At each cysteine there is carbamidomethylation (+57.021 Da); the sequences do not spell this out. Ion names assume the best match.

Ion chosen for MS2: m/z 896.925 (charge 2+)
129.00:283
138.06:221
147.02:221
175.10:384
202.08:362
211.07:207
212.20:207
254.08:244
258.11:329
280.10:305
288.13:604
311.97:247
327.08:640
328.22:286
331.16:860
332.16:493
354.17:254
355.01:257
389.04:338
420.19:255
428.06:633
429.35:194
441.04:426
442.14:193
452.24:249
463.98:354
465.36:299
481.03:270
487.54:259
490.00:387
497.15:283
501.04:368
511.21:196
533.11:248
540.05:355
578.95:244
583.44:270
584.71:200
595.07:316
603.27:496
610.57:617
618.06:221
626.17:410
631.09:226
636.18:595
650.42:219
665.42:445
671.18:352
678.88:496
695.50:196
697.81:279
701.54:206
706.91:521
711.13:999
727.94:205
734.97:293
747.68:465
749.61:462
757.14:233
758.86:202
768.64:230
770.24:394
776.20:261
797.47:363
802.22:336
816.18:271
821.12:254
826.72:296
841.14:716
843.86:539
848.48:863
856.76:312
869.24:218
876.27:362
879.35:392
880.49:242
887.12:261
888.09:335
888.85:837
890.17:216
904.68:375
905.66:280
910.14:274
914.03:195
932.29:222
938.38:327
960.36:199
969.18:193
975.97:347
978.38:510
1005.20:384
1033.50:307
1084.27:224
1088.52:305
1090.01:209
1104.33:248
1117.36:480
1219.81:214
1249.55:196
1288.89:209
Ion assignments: 175.10: y(1) +R, 288.13: y(2) +L, 540.05: y(4) +HD, 671.18: y(5) +M, 770.24: y(6) +V, 978.38: y(8) +HA, 747.68: y(13) 2+, 776.20: y(14) 2+ +G, 428.06: b(4), 960.36: y(8)-H2O, 1104.33: b(11)-H2O, 888.09: parent-H2O 2+
Sequence: LQGEDASNHAVMHDLR [secure, 99%]
Modifications: none; Elemental formula: C73H117N25O26S; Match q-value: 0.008; Neutral mass: 1791.835 Da; Order taken from the database: L1-Q2, D5-N8, H9-A10, H13-D14

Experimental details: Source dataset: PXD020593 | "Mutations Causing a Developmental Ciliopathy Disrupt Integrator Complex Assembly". Species listed for the study: Drosophila melanogaster and Homo sapiens. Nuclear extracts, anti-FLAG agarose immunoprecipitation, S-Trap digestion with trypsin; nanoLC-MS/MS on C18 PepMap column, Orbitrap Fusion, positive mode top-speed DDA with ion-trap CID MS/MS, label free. Sample conditions: strain: S2. Digest: trypsin. Instrument for these spectra: Orbitrap Fusion. Fragment masses are of low resolution, good to about 0.5 m/z.